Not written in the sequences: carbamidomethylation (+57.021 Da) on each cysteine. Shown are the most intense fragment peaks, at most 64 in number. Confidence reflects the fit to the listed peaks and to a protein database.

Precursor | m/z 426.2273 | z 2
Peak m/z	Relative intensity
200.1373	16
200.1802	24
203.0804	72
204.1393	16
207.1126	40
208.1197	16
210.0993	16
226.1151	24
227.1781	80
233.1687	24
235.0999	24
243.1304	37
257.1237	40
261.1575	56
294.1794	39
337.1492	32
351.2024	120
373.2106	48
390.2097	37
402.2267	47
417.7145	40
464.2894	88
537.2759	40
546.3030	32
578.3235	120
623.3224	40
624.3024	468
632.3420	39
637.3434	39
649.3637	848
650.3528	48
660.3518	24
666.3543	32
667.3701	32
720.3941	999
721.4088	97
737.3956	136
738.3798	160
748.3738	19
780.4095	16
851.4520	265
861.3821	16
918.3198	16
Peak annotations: y2 (294.1794), y3 (351.2024), y4 (464.2894), y5 (578.3235), y6 (649.3637), y7 (720.3941), b2 (203.0804), y6-NH3 (632.3420), precursor-NH3++ (417.7145), int AAN (257.1237)
Best candidate: MAANLGFK (confidence 99%)
Modified residues: none; Molecular formula: C38H62N10O10S; Calculated monoisotopic mass: 850.4371 Da; Share of listed intensity explained: 54%; Backbone bonds with an ion: 6 of 7; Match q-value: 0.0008; Precursor neutral mass: 850.440 Da; Residues whose order the peaks leave open: F7-K8

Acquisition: The sample was taken from Oncorhynchus mykiss. The sample: material: posterior intestinal mucosa; treatment: Yersinia ruckeri biotype 2 (A7959-11) bath exposure; time: 3 days post exposure; extract: FASP tryptic digest. Enzyme: trypsin. The peptides were measured on TripleTOF 5600.